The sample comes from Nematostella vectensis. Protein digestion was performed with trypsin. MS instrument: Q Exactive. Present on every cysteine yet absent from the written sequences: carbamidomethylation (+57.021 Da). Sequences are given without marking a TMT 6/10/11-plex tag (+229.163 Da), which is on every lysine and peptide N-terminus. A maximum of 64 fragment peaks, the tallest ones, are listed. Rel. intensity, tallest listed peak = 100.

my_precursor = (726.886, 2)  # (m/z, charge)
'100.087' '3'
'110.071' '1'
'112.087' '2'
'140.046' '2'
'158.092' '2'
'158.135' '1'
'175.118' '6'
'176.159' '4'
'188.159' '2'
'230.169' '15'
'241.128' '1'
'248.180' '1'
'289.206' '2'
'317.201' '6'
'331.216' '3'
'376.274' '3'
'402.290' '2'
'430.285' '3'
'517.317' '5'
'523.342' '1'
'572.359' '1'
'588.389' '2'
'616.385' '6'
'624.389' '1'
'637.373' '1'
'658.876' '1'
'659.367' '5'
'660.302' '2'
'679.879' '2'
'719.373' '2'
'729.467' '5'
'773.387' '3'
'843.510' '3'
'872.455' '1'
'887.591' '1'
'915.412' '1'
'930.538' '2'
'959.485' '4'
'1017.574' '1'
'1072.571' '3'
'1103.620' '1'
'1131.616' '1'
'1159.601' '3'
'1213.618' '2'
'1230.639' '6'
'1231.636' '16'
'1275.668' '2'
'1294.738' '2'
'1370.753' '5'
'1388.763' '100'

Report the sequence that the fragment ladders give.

The precursor ion at m/z 726.886 carries charge 2+, so its neutral mass is 1451.757 Da.

Starting from a proton (1.007), the b series reads from the N-terminus:
b1 317.201: +316.194 = S with the terminal +229.16
b2 430.285: +113.084 = L/I
b3 517.317: +87.032 = S
b4 616.385: +99.068 = V
b5 729.467: +113.082 = L/I
b6 843.510: +114.043 = N
b7 930.538: +87.028 = S
b8 1017.574: +87.036 = S
b9 1131.616: +114.042 = N
Last b ion to whole peptide (MH+, less water): 303.14 = possibly M(+15.99) + R (order not shown)

These singly charged ions give only part of the sequence: SLSVLNSSN(303.14 Da). Mass does not tell L from I, so L stands for either.

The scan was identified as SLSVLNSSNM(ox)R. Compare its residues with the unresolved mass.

303.14 Da is M(ox)R, whose residues add up to 303.137.
Whole peptide: calculated 1451.761 Da, measured 1451.757.

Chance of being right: 0.99
Ion assignments: immonium R-NH3 = 112.087, y1-NH3 = 158.092, y1 = 175.118, whole tag = 230.169, a1 = 289.206, b1 = 317.201, a2 = 402.290, b2 = 430.285, b3 = 517.317, a4 = 588.389, b4 = 616.385, y6-CH4SO = 660.302, b5 = 729.467, y7-CH4SO = 773.387, b6 = 843.510, y8-CH4SO = 872.455, b7 = 930.538, y9-CH4SO = 959.485, b8 = 1017.574, y10-CH4SO = 1072.571, a9 = 1103.620, b9 = 1131.616